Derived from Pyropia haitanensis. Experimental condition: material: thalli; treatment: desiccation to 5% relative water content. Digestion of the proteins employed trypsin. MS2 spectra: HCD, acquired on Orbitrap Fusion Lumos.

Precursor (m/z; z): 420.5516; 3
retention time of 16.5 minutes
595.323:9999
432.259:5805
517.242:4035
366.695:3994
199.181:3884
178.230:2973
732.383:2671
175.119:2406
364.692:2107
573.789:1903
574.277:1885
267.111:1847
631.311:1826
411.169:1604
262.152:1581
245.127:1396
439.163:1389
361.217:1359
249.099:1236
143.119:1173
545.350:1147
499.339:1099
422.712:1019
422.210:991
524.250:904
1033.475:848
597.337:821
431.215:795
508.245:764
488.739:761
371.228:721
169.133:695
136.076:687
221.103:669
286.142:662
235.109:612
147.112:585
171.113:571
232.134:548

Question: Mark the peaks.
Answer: 175.119 [y1]; 262.152 [y2]; 361.217 [y3]; 432.259 [y4]; 595.323 [y5]; 732.383 [y6]; 366.695 [y6(2+)]; 431.215 [y7(2+)]; 1033.475 [y9]; 517.242 [y9(2+)]; 573.789 [y10(2+)]; 245.127 [y2-17]; 422.210 [y7-18(2+)]; 199.181 [a2]; 143.119 [LG-28 internal]; 171.113 [LG internal]; 235.109 [YA internal]; 249.099 [EH-18 internal]; 267.111 [EH internal]; 286.142 [LGD internal]; 439.163 [GDEH internal]; 136.076 [imm. Y]; 422.712 [y7-18(2+) isotope]

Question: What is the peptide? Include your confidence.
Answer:
1) ILGDEHYAVSR (prob. 0.99)

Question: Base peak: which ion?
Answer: Assignment for m/z 595.323: y5, i.e. the last 5 residues (YAVSR), charge 1+.

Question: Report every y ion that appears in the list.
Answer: y1, y2, y3, y4, y5, y6, y7, y9 and y10.

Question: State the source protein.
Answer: Uncharacterized protein (I4F81_006437, A0ACC3C0N1, Pyropia yezoensis), residues 445 to 455.